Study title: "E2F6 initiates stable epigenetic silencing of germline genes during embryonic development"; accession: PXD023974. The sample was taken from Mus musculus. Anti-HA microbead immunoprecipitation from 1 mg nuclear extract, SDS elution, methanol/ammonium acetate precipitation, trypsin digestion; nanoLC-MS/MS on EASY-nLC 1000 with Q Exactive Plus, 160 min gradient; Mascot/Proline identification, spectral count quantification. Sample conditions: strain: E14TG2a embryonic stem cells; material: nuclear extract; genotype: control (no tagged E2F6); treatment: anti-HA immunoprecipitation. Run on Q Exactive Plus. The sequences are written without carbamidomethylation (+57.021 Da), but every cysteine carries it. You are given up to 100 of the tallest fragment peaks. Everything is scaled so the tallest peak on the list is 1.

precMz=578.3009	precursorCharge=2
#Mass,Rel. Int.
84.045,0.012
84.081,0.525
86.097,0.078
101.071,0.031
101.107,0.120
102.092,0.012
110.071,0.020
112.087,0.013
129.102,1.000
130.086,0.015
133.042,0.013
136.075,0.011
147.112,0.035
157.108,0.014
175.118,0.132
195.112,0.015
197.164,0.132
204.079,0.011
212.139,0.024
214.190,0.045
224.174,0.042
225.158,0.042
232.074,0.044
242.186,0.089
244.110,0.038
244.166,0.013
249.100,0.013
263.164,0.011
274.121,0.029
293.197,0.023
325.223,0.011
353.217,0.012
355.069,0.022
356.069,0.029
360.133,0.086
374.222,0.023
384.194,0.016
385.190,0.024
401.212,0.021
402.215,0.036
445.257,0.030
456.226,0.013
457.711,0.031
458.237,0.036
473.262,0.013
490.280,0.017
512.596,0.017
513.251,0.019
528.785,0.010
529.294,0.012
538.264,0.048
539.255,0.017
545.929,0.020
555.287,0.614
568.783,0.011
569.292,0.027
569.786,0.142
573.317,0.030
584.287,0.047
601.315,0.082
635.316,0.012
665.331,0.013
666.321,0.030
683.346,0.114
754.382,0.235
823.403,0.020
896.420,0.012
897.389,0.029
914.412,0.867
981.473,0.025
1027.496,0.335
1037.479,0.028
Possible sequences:
  KICAQPGPER [0.99]
Modifications: only the fixed ones | Explained intensity: 71% | Cleavages seen: 8 of 9 | Protein: Surfeit locus protein 6 (Surf6, P70279) | Residues: 17-26 | Taxon: Mus musculus | Residues whose order the peaks leave open: P8-E9
Peak annotations: 175.118 is y1+ +R; 401.212 is y3+ +PE; 458.237 is y4+ +G; 555.287 is y5+ +P; 683.346 is y6+ +Q; 754.382 is y7+ +A; 914.412 is y8+ +C; 457.711 is y8++; 1027.496 is y9+ +I; 242.186 is b2+ +KI; 402.215 is b3+ +C; 601.315 is b5+ +AQ; 981.473 is b9+; 157.108 is y1-H2O+; 538.264 is y5-NH3+; 665.331 is y6-H2O+; 666.321 is y6-NH3+; 897.389 is y8-NH3+; 224.174 is b2-H2O+; 225.158 is b2-NH3+; 385.190 is b3-NH3+; 456.226 is b4-NH3+; 584.287 is b5-NH3+; 101.107 is a1+; 214.190 is a2+; 374.222 is a3+; 573.317 is a5+; 569.292 is prec-H2O++; 569.786 is prec-NH3++; 204.079 is internal CA-CO; 232.074 is internal CA; 274.121 is internal IC; 360.133 is internal CAQ; 84.045 is imm. E-H2O; 84.081 is imm. K-NH3; 86.097 is imm. L/I; 101.071 is imm. Q; 112.087 is imm. R-NH3; 133.042 is imm. C(cam)